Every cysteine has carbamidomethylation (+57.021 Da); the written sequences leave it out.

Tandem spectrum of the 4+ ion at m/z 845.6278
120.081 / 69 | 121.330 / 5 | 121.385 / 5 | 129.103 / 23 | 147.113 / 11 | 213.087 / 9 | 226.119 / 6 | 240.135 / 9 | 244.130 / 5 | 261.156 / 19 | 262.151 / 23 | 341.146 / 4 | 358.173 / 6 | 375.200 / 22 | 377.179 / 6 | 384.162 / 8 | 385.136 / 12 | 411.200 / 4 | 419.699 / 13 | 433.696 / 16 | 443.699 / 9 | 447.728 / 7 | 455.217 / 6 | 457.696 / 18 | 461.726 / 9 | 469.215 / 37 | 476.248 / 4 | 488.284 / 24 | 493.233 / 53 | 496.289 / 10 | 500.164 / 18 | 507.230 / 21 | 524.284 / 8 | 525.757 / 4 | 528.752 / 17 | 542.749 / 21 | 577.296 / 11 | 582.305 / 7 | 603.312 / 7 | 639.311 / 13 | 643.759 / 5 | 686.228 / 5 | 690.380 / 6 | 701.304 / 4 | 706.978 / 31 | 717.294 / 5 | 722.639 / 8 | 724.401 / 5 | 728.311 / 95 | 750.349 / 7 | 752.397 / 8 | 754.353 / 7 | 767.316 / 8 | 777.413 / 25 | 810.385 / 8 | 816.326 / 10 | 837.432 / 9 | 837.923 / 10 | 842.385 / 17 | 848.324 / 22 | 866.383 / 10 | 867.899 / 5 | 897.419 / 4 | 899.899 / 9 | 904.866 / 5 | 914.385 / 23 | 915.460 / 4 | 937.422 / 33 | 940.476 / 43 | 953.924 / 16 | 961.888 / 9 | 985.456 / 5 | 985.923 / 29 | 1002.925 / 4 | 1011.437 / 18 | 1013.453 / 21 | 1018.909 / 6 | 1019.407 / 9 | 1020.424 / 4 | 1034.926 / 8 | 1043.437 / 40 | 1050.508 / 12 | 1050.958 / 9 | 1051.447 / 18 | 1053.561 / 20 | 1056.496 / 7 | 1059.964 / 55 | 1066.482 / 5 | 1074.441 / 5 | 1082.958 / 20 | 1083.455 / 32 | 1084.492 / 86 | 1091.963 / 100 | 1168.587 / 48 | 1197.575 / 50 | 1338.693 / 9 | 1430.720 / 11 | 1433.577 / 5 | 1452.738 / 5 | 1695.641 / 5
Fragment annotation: {"147.113": "y_1 +K", "261.156": "y_2 +N", "375.200": "y_3 +N", "488.284": "y_4 +I", "603.312": "y_5 +D", "750.349": "y_6 +M[+15.9949]", "897.419": "y_7 +F", "842.385": "y_14(2+)", "899.899": "y_15(2+) +D", "985.923": "y_17(2+) +GD", "1043.437": "y_18(2+) +N[+0.9840]", "1091.963": "y_19(2+) +P", "728.311": "y_19(3+)", "582.305": "b_5", "754.353": "b_7 +GD", "914.385": "b_8 +C", "457.696": "b_8(2+)", "1013.453": "b_9 +V", "507.230": "b_9(2+)", "1084.492": "b_10 +A", "542.749": "b_10(2+)", "1197.575": "b_11 +L", "129.103": "y_1-H2O", "244.130": "y_2-NH3", "358.173": "y_3-NH3", "810.385": "y_14-CH4SO(2+)", "867.899": "y_15-CH4SO(2+)", "953.924": "y_17-CH4SO(2+)", "1011.437": "y_18-CH4SO(2+)", "1034.926": "y_18-NH3(2+)", "1059.964": "y_19-CH4SO(2+)", "1082.958": "y_19-H2O(2+)", "1083.455": "y_19-NH3(2+)", "1066.482": "b_10-H2O", "985.456": "a_9", "1056.496": "a_10", "213.087": "int PN[+0.9840]", "385.136": "int PN[+0.9840]GD", "500.164": "int PN[+0.9840]GDD", "120.081": "Imm-F"}
Sequences that fit:
- FPSLHGDCVALPN[+0.9840]GDDGECRGNLFM[+15.9949]DINNK	0.98
Modified residues: deamidation on N13 and oxidation on M25 | Elemental formula: C141H215N41O50S3 | Error: +3.5 ppm | Matched intensity: 57% | Source protein: Kininogen-1 (Kng1, O08677) | Location: 210-239 | Species: Mus musculus | Measured neutral mass: 3378.482 Da

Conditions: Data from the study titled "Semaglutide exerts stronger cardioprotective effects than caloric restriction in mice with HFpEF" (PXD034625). Sample from Mus musculus. Experimental condition: material: blood plasma. Enzyme: trypsin. The fragments were produced by HCD.